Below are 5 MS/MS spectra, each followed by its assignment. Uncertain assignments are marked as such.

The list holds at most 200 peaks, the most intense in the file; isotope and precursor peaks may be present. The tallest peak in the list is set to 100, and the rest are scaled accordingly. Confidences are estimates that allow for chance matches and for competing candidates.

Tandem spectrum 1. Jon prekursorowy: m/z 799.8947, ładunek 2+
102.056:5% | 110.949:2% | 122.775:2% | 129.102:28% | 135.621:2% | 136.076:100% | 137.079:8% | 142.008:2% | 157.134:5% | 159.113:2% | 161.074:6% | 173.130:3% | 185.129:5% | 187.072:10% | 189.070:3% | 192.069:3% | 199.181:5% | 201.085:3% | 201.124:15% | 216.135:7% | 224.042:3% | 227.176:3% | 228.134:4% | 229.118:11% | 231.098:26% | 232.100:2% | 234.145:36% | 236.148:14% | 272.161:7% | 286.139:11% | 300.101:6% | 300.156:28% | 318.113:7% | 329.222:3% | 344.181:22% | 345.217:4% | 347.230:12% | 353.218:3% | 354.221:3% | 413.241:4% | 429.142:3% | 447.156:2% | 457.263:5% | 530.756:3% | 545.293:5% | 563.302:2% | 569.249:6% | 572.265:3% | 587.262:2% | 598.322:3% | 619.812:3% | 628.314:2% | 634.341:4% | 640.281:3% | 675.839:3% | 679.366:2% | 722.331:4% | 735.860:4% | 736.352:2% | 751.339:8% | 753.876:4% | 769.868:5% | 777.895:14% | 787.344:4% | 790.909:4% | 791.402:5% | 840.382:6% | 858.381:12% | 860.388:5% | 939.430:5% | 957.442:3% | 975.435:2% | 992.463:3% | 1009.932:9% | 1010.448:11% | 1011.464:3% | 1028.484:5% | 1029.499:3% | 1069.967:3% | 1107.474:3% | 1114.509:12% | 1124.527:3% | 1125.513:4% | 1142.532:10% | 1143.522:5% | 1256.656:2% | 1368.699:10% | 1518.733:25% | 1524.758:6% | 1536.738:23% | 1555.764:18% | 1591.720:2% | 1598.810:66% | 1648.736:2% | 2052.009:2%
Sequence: TELINAVAEASELSK with an aluminium ion in place of three protons (+23.958 Da); the site is not settled [0.90]
Peak assignments: 234.145 is y2; 347.230 is y3; 563.302 is y5; 634.341 is y6; 787.344 is y7; 858.381 is y8; 957.442 is y9; 1028.484 is y10; 1142.532 is y11; 628.314 is y12++; 1368.699 is y13; 231.098 is b2; 344.181 is b3; 457.263 is b4; 129.102 is y1-H2O; 216.135 is y2-H2O; 329.222 is y3-H2O; 545.293 is y5-H2O; 840.382 is y8-H2O; 939.430 is y9-H2O; 1011.464 is y10-NH3; 1124.527 is y11-H2O; 1125.513 is y11-NH3; 675.839 is y13-H2O++; 102.056 is imm(E); 232.100 is b2 isotope

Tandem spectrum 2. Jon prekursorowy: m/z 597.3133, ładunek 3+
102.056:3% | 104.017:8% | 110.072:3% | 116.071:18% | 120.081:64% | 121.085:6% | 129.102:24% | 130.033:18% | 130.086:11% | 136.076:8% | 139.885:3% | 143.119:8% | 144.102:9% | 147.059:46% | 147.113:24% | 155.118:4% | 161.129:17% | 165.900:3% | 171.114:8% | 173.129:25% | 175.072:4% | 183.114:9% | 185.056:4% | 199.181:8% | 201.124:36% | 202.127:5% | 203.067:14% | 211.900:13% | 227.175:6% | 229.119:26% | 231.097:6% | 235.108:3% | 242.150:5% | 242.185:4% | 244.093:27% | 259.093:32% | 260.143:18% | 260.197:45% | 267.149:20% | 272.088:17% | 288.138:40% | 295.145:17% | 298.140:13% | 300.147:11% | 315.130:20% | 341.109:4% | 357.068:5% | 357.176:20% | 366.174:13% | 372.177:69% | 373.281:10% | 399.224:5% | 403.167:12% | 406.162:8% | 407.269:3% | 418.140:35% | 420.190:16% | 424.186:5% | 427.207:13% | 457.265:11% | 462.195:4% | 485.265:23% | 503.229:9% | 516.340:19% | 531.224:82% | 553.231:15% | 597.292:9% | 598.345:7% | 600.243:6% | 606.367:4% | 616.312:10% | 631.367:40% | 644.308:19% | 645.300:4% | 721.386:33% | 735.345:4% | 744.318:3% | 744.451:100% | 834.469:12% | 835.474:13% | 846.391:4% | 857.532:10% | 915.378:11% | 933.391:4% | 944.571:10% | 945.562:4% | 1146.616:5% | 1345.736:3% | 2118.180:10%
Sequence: IC[+71.0371]DQISDSILDE[+14.0157]ILK [0.40]
Peak assignments: 147.113 is y1; 260.197 is y2; 373.281 is y3; 516.340 is y4; 631.367 is y5; 744.451 is y6; 857.532 is y7; 944.571 is y8; 288.138 is b2; 403.167 is b3; 531.224 is b4; 644.308 is b5; 933.391 is b8; 129.102 is y1-H2O; 130.086 is y1-NH3; 242.185 is y2-H2O; 260.143 is a2; 503.229 is a4; 616.312 is a5; 357.176 is DQI internal; 372.177 is LDE[+14.0157] internal; 418.140 is C[+71.0371]DQ internal

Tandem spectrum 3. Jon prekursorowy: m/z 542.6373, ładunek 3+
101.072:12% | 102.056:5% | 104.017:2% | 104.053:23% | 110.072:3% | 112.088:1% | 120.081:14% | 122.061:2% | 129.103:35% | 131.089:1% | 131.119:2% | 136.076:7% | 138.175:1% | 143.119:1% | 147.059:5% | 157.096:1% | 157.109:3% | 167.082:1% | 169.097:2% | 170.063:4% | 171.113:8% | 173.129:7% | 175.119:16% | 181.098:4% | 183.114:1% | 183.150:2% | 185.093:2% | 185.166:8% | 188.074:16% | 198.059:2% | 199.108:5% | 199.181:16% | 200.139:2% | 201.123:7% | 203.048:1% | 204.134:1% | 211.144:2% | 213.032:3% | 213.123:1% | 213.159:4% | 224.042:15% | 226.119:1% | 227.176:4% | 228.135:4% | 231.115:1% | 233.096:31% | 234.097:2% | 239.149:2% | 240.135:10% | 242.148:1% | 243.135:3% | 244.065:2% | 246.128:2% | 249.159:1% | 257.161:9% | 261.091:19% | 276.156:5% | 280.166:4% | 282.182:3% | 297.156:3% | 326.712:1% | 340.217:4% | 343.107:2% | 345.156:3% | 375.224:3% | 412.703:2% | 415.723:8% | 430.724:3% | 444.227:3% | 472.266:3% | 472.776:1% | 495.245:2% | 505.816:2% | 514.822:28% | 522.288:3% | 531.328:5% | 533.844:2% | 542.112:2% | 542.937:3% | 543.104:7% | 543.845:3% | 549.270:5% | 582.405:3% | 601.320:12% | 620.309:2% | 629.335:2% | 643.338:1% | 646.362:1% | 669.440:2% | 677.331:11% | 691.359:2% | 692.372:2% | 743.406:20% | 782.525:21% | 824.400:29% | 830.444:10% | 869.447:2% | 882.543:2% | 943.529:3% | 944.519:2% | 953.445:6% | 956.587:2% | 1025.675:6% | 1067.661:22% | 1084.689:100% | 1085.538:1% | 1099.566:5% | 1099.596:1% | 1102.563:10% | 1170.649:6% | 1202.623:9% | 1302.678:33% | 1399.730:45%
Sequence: LIPTVIEQTNRGER [0.99]
Peak assignments: 175.119 is y1; 181.098 is y3++; 430.724 is y7++; 495.245 is y8++; 1102.563 is y9; 601.320 is y10++; 1302.678 is y11; 1399.730 is y12; 227.176 is b2; 157.109 is y1-H2O; 1085.538 is y9-NH3; 643.338 is y11-NH3++; 691.359 is y12-H2O++; 199.181 is a2; 101.072 is imm(Q); 102.056 is imm(E); 112.088 is imm(R-NH3)

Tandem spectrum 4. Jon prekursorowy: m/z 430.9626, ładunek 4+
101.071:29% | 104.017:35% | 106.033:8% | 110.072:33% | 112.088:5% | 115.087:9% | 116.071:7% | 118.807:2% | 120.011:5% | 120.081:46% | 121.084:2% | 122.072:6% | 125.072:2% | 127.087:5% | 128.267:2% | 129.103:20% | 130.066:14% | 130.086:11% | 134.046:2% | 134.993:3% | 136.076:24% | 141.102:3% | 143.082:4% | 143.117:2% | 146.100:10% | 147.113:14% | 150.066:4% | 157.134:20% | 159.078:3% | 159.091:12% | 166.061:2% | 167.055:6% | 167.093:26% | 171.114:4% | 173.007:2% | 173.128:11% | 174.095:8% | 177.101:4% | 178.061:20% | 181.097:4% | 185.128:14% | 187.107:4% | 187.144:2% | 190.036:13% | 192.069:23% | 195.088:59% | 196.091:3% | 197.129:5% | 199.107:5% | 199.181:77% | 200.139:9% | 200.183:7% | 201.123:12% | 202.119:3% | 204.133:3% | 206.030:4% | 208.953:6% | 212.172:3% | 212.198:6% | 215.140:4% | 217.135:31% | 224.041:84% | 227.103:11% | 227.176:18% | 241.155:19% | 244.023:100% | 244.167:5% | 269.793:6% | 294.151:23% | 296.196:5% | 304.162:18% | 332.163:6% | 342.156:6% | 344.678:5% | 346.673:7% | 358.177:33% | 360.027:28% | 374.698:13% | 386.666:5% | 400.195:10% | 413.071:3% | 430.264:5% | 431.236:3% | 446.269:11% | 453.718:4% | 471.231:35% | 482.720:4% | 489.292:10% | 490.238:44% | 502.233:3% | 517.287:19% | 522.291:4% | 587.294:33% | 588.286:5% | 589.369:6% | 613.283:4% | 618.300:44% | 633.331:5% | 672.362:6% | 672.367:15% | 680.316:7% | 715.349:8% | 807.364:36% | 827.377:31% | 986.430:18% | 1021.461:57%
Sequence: GHFGRHDVDLPWER [0.99]
Peak assignments: 304.162 is y2; 490.238 is y3; 587.294 is y4; 294.151 is y4++; 195.088 is b2; 342.156 is b3; 346.673 is b6++; 807.364 is b7; 269.793 is b7+++; 453.718 is b8++; 1021.461 is b9; 502.233 is b9-H2O++; 167.093 is a2; 110.072 is imm(H); 112.088 is imm(R-NH3); 120.081 is imm(F); 159.091 is imm(W); 121.084 is imm(F) isotope; 196.091 is b2 isotope

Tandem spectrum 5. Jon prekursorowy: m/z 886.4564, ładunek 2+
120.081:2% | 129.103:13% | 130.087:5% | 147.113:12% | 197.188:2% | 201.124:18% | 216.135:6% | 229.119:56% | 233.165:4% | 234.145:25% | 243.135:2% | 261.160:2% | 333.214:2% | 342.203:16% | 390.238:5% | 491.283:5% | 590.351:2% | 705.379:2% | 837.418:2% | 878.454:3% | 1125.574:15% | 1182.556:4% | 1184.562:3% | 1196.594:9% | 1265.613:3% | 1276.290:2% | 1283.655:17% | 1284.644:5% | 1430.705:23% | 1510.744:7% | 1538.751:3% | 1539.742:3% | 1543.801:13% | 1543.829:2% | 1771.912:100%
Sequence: VEIFSAGEIVDVTGVSK with a sodium ion in place of a proton (+21.982 Da) (unlocalised) [0.90]
Peak assignments: 147.113 is y1; 234.145 is y2; 333.214 is y3; 390.238 is y4; 491.283 is y5; 590.351 is y6; 705.379 is y7; 1125.574 is y11; 1283.655 is y13; 1430.705 is y14; 1543.801 is y15; 229.119 is b2; 342.203 is b3; 1182.556 is b11; 1538.751 is b15; 129.103 is y1-H2O; 130.087 is y1-NH3; 216.135 is y2-H2O; 201.124 is a2; 1771.912 is precursor; 233.165 is IF-CO internal; 243.135 is EI internal; 261.160 is IF internal; 120.081 is imm(F); 1539.742 is b15 isotope

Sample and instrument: The sample is from Bacillus subtilis subsp. subtilis str. 168. The proteins were cleaved with trypsin. The mass spectrometer used for acquisition was Q Exactive.